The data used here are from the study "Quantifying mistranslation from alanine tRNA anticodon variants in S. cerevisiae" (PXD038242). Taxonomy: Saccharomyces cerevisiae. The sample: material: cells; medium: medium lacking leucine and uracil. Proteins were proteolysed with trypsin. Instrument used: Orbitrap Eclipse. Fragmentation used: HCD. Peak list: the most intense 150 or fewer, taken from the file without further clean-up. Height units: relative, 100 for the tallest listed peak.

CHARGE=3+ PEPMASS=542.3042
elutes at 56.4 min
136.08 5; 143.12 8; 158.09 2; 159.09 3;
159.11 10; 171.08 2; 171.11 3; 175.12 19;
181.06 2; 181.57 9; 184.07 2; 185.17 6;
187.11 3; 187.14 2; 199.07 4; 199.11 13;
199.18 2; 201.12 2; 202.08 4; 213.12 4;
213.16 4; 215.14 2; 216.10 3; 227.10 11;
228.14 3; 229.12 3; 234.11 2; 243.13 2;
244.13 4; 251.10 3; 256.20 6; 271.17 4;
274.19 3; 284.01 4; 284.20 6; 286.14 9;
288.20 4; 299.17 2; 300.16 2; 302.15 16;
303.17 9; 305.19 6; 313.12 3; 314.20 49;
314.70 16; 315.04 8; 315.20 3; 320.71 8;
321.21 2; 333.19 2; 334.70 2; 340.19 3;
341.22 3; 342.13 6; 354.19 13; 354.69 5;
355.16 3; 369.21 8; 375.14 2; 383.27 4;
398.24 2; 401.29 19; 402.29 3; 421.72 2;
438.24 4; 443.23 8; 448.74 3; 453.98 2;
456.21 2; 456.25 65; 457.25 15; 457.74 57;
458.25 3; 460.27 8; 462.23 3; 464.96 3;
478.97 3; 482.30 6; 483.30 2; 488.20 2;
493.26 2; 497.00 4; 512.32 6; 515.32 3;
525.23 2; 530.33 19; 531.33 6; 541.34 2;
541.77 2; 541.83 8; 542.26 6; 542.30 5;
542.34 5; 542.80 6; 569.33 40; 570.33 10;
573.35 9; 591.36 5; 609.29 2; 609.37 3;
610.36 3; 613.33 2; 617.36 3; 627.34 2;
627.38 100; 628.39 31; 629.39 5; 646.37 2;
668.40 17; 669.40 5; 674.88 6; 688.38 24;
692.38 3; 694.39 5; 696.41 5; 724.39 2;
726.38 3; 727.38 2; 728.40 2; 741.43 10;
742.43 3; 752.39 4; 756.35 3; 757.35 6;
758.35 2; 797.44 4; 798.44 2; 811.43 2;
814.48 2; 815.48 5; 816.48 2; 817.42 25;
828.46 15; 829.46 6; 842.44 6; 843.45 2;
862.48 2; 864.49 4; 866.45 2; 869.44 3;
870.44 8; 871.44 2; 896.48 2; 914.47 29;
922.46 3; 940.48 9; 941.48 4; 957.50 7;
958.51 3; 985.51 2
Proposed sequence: DK[Acetyl]K[Acetyl]LVESNPELLR (prob. 85%)
PTMs: acetylation on K2 and acetylation on K3 | Chemical formula: C71H121N19O24 | Theoretical neutral mass: 1623.8832 Da | Error: +4.7 ppm | Intensity explained: 56%
Peaks accounted for:
- imm K(ac), 143.12
- y1-NH3, 158.09
- y1, 175.12
- internal SN-H2O, 184.07
- internal LV-CO, 185.17
- internal PE-CO, 199.11
- internal VE-CO, 201.12
- internal SN, 202.08
- internal LV, 213.16
- internal EL-CO, 215.14
- internal PE, 227.10
- internal VE, 229.12
- internal EL, 243.13
- internal K[Acetyl]L-CO, 256.20
- internal K[Acetyl]L, 284.20
- b2, 286.14
- y2, 288.20
- y5-H2O 2+, 305.19
- y5 2+, 314.20
- y5 2+ isotope, 314.70
- y5 2+ 2nd isotope, 315.20
- b5 2+, 334.70
- internal PEL, 340.19
- internal K[Acetyl]K[Acetyl], 341.22
- internal K[Acetyl]LV, 383.27
- y3, 401.29
- y3 isotope, 402.29
- b3-H2O, 438.24
- b3, 456.25
- b3 isotope, 457.25
- b3 2nd isotope, 458.25
- y4-H2O, 512.32
- y4, 530.33
- y4 isotope, 531.33
- a4, 541.34
- prec 3+, 542.30
- b4, 569.33
- b4 isotope, 570.33
- y5-H2O, 609.37
- y5-NH3, 610.36
- y5, 627.38
- y5 isotope, 628.39
- y5 2nd isotope, 629.39
- b5, 668.40
- b5 isotope, 669.40
- y6, 741.43
- y6 isotope, 742.43
- b6, 797.44
- b6 isotope, 798.44
- y7-NH3, 811.43
- y7, 828.46
- y7 isotope, 829.46
- y8-NH3, 940.48
- y8-NH3 isotope, 941.48
- y8, 957.50
- y8 isotope, 958.51